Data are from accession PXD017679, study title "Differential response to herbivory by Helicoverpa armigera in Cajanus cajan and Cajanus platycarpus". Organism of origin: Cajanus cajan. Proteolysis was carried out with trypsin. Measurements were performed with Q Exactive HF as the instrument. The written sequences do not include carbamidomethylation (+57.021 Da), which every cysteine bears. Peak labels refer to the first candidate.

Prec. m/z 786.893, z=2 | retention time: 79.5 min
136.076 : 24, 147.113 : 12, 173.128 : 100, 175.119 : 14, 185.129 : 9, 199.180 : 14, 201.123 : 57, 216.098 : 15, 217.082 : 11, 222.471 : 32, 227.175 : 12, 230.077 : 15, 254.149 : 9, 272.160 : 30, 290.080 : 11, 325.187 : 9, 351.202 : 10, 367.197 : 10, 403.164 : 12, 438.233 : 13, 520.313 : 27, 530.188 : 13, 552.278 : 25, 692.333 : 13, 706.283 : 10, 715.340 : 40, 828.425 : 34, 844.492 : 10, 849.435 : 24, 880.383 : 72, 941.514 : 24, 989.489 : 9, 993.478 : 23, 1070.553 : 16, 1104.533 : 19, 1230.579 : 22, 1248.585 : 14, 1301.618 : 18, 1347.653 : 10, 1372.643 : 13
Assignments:
147.11,y1 +K
367.20,y3 +GY
438.23,y4 +A
552.28,y5 +N
715.34,y6 +Y
828.43,y7 +L
941.51,y8 +L
1070.55,y9 +E
1230.58,y10 +C
1301.62,y11 +A
1372.64,y12 +A
201.12,b2 +SL
272.16,b3 +A
254.15,b3-H2O
325.19,b4-H2O
173.13,a2
185.13,LA internal
290.08,CE internal
403.16,CEL internal
136.08,imm Y
Likeliest peptide: SLAACELLYNAGYK - 0.99
Modified residues: only the fixed ones
Intensity explained: 57%
From protein: Rhodanese domain-containing protein (KK1_008796, A0A151TRC2)
Precursor neutral mass: 1571.771 Da
Probably co-isolated: LIVGSPLSDGTFPDR (2+, m/z 787.42): y1 175.12, b2 227.18, y6 692.33, y10 1104.53, y12 1248.59, y13 1347.65